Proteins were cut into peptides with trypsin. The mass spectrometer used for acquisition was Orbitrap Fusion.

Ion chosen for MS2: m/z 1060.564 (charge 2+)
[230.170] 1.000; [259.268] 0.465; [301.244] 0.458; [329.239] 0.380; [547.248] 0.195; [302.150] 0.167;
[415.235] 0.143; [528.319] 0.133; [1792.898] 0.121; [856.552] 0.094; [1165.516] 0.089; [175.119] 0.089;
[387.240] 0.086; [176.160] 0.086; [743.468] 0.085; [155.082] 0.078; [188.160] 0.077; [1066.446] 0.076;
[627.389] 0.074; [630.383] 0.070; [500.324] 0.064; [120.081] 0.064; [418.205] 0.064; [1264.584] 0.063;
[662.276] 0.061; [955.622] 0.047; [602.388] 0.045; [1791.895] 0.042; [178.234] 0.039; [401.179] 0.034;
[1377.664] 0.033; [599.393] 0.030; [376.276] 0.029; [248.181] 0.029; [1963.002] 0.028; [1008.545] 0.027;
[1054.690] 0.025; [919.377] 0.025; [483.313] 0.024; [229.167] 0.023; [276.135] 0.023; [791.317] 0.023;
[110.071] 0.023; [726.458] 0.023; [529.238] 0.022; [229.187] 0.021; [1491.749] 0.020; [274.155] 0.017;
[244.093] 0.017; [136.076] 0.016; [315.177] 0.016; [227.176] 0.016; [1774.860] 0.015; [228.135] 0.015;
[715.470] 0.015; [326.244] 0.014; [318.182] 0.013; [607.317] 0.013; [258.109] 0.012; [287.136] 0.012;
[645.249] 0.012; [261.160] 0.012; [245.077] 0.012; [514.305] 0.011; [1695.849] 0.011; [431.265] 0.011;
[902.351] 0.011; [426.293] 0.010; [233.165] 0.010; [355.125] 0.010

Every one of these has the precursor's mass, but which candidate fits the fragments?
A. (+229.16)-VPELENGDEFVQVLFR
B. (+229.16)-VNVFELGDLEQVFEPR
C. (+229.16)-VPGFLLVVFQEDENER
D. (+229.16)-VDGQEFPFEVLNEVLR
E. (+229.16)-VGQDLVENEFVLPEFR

Choice C ((+229.16)-VPGFLLVVFQEDENER). How many b and y ions match? 4 for A, 3 for B, 19 for C, 4 for D and 3 for E.

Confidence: 99%
Peaks accounted for: 175.12 = y1 +R, 418.21 = y3 +NE, 547.25 = y4 +E, 662.28 = y5 +D, 791.32 = y6 +E, 919.38 = y7 +Q, 1066.45 = y8 +F, 1165.52 = y9 +V, 1264.58 = y10 +V, 1377.66 = y11 +L, 1791.90 = y15, 329.24 = b1 +(+229.16)-V, 426.29 = b2 +P, 483.31 = b3 +G, 630.38 = b4 +F, 743.47 = b5 +L, 856.55 = b6 +L, 955.62 = b7 +V, 1054.69 = b8 +V, 287.14 = y2-NH3, 401.18 = y3-NH3, 529.24 = y4-H2O, 645.25 = y5-NH3, 902.35 = y7-NH3, 1774.86 = y15-NH3, 301.24 = a1, 602.39 = a4, 715.47 = a5, 155.08 = int(PG), 227.18 = int(LL), 233.17 = int(FL-CO), 244.09 = int(EN), 245.08 = int(ED), 258.11 = int(QE), 261.16 = int(FL), 276.14 = int(FQ), 302.15 = int(PGF), 318.18 = int(GFL), 326.24 = int(LLV), 415.24 = int(PGFL), 431.27 = int(GFLL), 528.32 = int(PGFLL), 627.39 = int(PGFLLV), 120.08 = immonium F, 230.17 = intact tag